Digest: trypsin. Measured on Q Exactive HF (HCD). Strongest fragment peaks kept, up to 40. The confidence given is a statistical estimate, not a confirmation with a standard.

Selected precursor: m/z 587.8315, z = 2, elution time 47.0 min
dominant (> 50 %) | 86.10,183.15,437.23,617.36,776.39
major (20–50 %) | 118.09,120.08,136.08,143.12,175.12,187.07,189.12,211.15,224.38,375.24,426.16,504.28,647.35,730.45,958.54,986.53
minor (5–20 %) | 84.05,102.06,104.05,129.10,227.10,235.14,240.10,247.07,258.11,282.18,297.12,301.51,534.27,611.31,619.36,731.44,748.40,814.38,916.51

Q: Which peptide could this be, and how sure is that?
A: VYRDLEPLAV (prob. 98%)

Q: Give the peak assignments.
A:
776.39,b6
86.10,immonium L/I
437.23,b7^2+
958.54,a8
118.09,y1
189.12,y2
136.08,immonium Y
986.53,b8
647.35,b5
102.06,immonium E
84.05,immonium E-H2O
282.18,int. PLA
748.40,a6
534.27,b4
235.14,a2
619.36,a5
Probably mixed in: EGAGELLESIR, 2+, precursor 587.31. Ions: y1 175.12, b2 187.07, b3 258.11, y3 375.24, y4 504.28, y5 617.36, y6 730.45, y8 916.51